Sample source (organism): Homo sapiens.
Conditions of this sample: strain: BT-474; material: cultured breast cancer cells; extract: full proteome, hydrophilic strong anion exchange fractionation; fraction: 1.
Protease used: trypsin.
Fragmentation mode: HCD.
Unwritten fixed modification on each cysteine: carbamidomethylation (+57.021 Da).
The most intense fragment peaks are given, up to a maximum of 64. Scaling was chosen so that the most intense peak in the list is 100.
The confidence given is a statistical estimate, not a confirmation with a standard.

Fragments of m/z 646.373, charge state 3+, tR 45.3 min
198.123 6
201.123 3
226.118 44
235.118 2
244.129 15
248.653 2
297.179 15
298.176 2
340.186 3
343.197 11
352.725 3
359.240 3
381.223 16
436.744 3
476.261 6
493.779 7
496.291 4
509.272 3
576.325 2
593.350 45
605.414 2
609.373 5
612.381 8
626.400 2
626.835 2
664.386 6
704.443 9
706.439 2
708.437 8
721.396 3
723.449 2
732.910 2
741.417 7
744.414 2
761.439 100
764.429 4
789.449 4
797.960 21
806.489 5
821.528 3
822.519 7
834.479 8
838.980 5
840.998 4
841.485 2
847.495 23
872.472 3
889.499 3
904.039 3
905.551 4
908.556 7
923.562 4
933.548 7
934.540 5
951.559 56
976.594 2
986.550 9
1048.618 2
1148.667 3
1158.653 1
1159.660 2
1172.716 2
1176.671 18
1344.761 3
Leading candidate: [+43.0058]-SIVIRPLEPQPAPHLAR
Confidence: confident, 99%
Mods: carbamylation on the N-terminus
Chemical formula: C87H145N27O23
From protein: 116 kDa U5 small nuclear ribonucleoprotein component (EFTUD2, Q15029)
Peak assignments: y3+ at 359.240 | y4++ at 248.653 | y5+ at 593.350 | y5++ at 297.179 | y6+ at 664.386 | y7+ at 761.439 | y7++ at 381.223 | y8+ at 889.499 | y9+ at 986.550 | y9++ at 493.779 | y13++ at 741.417 | y14++ at 797.960 | y15++ at 847.495 | y16++ at 904.039 | b2+ at 244.129 | b3+ at 343.197 | b5+ at 612.381 | b7+ at 822.519 | b8+ at 951.559 | b9+ at 1048.618 | b10+ at 1176.671 | b12+ at 1344.761 | y5-NH3+ at 576.325 | y7-NH3+ at 744.414 | y8-NH3+ at 872.472 | y8-NH3++ at 436.744 | y13-NH3++ at 732.910 | y14-NH3++ at 789.449 | y15-NH3++ at 838.980 | b2-H2O+ at 226.118 | b8-H2O+ at 933.548 | b8-NH3+ at 934.540 | b10-H2O+ at 1158.653 | a8+ at 923.562 | internal-PH at 235.118 | internal-PLE at 340.186 | b10-H2O+ iso1 at 1159.660